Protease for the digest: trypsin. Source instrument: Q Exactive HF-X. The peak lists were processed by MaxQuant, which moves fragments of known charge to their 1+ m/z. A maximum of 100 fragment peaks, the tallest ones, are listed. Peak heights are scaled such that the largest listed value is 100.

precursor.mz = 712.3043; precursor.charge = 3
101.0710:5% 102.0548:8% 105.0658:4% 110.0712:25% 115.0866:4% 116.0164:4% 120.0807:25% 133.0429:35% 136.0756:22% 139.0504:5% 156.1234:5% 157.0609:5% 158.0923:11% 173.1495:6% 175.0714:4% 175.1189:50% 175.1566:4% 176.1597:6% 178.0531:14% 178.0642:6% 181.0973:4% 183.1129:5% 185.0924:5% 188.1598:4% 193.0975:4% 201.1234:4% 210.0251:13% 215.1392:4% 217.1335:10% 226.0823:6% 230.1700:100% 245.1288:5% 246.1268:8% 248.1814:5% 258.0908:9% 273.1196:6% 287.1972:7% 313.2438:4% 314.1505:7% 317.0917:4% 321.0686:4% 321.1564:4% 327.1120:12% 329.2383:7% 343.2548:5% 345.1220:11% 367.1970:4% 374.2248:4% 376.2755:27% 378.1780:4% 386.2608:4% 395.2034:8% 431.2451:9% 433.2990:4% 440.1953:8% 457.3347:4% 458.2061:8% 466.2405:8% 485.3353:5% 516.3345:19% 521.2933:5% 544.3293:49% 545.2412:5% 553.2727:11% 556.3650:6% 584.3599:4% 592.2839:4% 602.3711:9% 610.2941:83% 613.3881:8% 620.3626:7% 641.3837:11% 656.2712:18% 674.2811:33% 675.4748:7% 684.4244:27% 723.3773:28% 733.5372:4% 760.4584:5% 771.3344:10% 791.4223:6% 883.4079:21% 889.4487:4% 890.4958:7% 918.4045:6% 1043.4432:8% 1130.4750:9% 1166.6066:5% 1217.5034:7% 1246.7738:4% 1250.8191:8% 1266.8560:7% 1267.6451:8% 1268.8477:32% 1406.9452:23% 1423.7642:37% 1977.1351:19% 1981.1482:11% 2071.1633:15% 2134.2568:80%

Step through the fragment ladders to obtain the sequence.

The precursor ion at m/z 712.3043 carries charge 3+, so its neutral mass is 2133.891 Da.

Beginning at water plus a proton (19.018), read the y ions from the C-terminus:
y1 175.1189: +156.1011 = R
y3 395.2034: +220.0845 = a gap that may be G + Y (this step gives no order)
y4 466.2405: +71.0371 = A
y5 553.2727: +87.0322 = S
y6 610.2941: +57.0214 = G
y7 723.3773: +113.0832 = L/I
y8 883.4079: +160.0306 = C(+57.02)
y9 1043.4432: +160.0353 = C(+57.02)
y10 1130.4750: +87.0318 = S
y11 1217.5034: +87.0284 = S
Between the last y ion and the whole peptide (MH+): 917.39 = residues left unassigned

Starting from a proton (1.007), the b series reads from the N-terminus:
b2 258.0908: +257.0835 = a gap that may be C(+57.02) + P, or E + Q (this step gives no order)
b3 345.1220: +87.0312 = S
b4 458.2061: +113.0841 = L/I
b5 545.2412: +87.0351 = S
b6 674.2811: +129.0399 = E
b7 771.3344: +97.0533 = P
b8 918.4045: +147.0701 = F

Reading, N- to C-terminus: <257.0835>SLSEPFSSC[+57.0215]C[+57.0215]LGSA<220.0845>R (unresolved stretches are given as masses). L = Leu or Ile.

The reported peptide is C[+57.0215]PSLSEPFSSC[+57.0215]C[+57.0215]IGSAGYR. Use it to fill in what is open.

257.0835 = C[+57.0215]P (calculated 257.083)
220.0845 = GY (calculated 220.085)
Whole peptide: calculated 2133.892 Da, measured 2133.891.

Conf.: very strong, 99%
Peaks accounted for: 610.2941 is y6, 175.1189 is y1, 133.0429 is a1, 674.2811 is b6, 723.3773 is y7, 120.0807 is immonium F, 136.0756 is immonium Y, 883.4079 is y8, 656.2712 is b6-18, 327.1120 is b3-18, 158.0923 is y1-17, 553.2727 is y5, 345.1220 is b3, 771.3344 is b7, 1130.4750 is y10, 258.0908 is b2, 440.1953 is b4-18, 466.2405 is y4, 1043.4432 is y9, 458.2061 is b4, 395.2034 is y3, 102.0548 is immonium E, 1217.5034 is y11, 918.4045 is b8, 273.1196 is internal-GSAG, 545.2412 is b5, 321.1564 is y2-17, 378.1780 is y3-17, 592.2839 is y6-18